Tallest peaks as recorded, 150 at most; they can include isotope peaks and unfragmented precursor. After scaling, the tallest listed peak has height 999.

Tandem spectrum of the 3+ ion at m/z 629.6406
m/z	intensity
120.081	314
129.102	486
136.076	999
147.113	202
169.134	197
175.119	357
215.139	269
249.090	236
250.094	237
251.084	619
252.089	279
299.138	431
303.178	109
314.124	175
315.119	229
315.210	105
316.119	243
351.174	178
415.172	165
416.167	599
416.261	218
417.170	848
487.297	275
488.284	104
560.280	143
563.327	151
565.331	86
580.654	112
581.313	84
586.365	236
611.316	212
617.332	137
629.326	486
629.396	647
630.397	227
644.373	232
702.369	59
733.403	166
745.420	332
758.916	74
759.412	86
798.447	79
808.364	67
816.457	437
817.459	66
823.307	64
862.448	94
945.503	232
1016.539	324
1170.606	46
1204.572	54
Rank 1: YYTGVVNNNEM(ox)VALQR
Match probability: 0.99
Also possible: none close
Modifications: oxidation on M11 | Chemical formula: C81H127N23O27S | Calculated mass: 1885.8992 Da | Taxon: Homo sapiens | Measured neutral mass: 1885.900 Da | Order taken from the database: Y1-V6
Identified fragments: immonium Y (136.076); y1 (175.119); a2 (299.138); y2 (303.178); y3 (416.261); y4 (487.297); y5 (586.365); y6 (733.403); y7-CH4SO (798.447); y7 (862.448); y10 (1204.572)

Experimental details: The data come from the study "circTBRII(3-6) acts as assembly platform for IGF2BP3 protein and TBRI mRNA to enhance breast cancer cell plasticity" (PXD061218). This one is from Homo sapiens. Experimental condition: strain: MDA-MB-231; material: cell lysate; extract: RNA pull-down with biotinylated antisense probe, on-bead tryptic digest. The proteins underwent trypsin digestion. Spectra from Orbitrap Exploris 480, fragmentation method HCD.